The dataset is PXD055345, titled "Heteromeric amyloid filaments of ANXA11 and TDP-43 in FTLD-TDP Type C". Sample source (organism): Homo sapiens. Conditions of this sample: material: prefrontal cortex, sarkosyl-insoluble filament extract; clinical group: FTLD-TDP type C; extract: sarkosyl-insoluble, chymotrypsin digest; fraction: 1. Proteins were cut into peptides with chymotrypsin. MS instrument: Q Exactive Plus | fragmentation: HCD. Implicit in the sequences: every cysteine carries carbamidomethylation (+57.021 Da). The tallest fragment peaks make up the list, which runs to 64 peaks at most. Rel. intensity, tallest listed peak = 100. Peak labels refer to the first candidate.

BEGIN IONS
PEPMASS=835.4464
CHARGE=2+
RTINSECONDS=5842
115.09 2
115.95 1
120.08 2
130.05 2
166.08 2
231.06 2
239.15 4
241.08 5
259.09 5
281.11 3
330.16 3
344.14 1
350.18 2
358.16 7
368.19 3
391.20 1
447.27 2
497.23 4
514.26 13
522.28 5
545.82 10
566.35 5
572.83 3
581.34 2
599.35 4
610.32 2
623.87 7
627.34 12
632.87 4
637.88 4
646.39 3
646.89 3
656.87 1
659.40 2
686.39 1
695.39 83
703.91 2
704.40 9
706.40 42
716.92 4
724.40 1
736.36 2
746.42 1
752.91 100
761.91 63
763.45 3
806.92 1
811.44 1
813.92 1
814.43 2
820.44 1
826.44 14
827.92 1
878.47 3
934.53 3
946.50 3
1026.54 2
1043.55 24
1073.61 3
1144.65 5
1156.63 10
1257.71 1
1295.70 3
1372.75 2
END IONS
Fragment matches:
- 120.08: immonium F
- 130.05: b1
- 166.08: y1
- 231.06: internal DD
- 241.08: b2-H2O
- 259.09: b2
- 281.11: y2
- 330.16: a3
- 344.14: internal LDD
- 358.16: b3
- 497.23: b4-NH3
- 514.26: b4
- 522.28: y9^2
- 545.82: b9^2
- 572.83: b10-NH3^2
- 581.34: b10^2
- 599.35: a5
- 610.32: b5-NH3
- 627.34: b5
- 637.88: b11^2
- 656.87: y11^2
- 686.39: b12-H2O^2
- 695.39: b12^2
- 706.40: y12^2
- 724.40: b6
- 736.36: y6
- 752.91: b13^2
- 826.44: precursor-H2O^2
- 934.53: b8
- 946.50: y8
- 1043.55: y9
- 1073.61: b9-NH3
- 1144.65: b10-NH3
- 1156.63: y10
- 1295.70: y11-NH3
- 1372.75: b12-NH3
Interpretation: [+42.0106]-SEVRLPPLRALDDF (confident)
Mods: acetylation on the N-terminus; Formula: C75H120N20O23; Theoretical neutral mass: 1668.8835 Da; Precursor mass error: -3.2 ppm; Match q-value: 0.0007; Measured neutral mass: 1668.878 Da; Order not fixed by the main ion series: P7-L8